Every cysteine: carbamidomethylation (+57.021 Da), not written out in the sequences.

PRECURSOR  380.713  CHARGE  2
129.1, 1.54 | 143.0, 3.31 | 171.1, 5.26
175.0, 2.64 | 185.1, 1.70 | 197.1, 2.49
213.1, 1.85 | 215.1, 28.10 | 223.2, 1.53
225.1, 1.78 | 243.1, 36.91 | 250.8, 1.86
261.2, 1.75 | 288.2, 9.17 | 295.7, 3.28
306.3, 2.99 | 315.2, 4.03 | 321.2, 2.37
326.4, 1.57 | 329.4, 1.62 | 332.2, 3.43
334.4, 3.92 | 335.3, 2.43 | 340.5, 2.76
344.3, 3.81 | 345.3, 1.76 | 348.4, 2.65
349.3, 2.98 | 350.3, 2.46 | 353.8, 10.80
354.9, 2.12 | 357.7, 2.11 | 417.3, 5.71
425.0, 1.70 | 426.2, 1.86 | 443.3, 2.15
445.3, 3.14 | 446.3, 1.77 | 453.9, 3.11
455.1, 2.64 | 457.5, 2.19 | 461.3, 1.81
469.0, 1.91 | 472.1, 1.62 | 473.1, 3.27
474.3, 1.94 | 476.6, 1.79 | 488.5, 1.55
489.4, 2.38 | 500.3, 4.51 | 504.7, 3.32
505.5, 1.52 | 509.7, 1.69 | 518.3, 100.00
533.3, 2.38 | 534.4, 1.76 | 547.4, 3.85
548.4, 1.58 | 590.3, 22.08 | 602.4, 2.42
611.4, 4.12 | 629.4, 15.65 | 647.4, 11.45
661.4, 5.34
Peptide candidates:
* IETVGNK - 0.99
Theoretical neutral mass: 759.4127 Da; Matched intensity: 54%; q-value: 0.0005; Protein's organism: Rattus norvegicus; Order not fixed by the main ion series: G5-K7
Assigned peaks:
417.3,y4
518.3,y5 +T
647.4,y6 +E
243.1,b2 +IE
344.3,b3 +T
443.3,b4 +V
629.4,y6-H2O
215.1,a2

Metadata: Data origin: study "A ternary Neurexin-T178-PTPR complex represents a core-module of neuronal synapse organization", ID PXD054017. Species listed for the study: Mus musculus and Rattus norvegicus. The sample: material: brain membrane fraction; treatment: affinity purification with anti-NRX1-3; method: Orbitrap Elite, CID top10. Enzyme: trypsin. Fragment masses are of low resolution, good to about 0.5 m/z.